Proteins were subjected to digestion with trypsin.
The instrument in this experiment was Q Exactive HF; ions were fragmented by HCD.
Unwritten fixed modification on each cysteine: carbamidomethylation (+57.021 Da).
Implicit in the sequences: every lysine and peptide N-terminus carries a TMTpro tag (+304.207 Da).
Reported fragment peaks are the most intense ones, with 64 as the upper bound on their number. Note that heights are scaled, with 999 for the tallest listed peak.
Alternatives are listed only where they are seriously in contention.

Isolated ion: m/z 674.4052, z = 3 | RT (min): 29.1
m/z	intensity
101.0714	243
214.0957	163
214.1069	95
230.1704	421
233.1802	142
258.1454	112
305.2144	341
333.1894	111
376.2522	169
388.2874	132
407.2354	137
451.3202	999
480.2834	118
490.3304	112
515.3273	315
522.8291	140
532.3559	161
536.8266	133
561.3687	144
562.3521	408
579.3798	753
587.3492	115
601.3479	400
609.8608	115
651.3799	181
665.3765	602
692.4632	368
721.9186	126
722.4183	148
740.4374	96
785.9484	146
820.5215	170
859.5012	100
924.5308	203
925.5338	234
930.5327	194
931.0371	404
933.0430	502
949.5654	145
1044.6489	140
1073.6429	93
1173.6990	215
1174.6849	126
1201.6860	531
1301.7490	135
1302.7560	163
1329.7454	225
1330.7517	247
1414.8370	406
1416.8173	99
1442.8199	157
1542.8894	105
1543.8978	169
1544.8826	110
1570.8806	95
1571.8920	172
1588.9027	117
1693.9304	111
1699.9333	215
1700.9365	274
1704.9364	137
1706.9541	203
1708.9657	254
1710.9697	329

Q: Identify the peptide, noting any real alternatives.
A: ARPQTTLEQLQK
Assignment confidence: very strong

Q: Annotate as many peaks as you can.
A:
* 101.0714 = imm Q
* 305.2144 = whole tag
* 376.2522 = b1
* 451.3202 = y1
* 480.2834 = b6(2+)
* 515.3273 = b2-NH3
* 532.3559 = b2
* 536.8266 = b7(2+)
* 561.3687 = y2-H2O
* 562.3521 = y2-NH3
* 579.3798 = y2
* 601.3479 = b8(2+)
* 665.3765 = b9(2+)
* 692.4632 = y3
* 721.9186 = b10(2+)
* 722.4183 = b10(2+)+i
* 740.4374 = b4-NH3
* 785.9484 = b11(2+)
* 820.5215 = y4
* 949.5654 = y5
* 1173.6990 = a8
* 1201.6860 = b8
* 1301.7490 = a9
* 1302.7560 = a9+i
* 1329.7454 = b9
* 1330.7517 = b9+i
* 1414.8370 = a10
* 1442.8199 = b10
* 1542.8894 = a11
* 1543.8978 = a11+i
* 1570.8806 = b11
* 1571.8920 = b11+i

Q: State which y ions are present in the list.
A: y1, y2, y3, y4 and y5.

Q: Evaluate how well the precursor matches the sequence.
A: Theoretical m/z 674.4048; mass error +0.6 ppm.

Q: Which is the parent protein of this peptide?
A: 3-ketoacyl-CoA thiolase, mitochondrial (ACAA2, P42765), residues 223 to 234.

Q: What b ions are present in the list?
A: b1, b2, b6, b7, b8, b9, b10 and b11.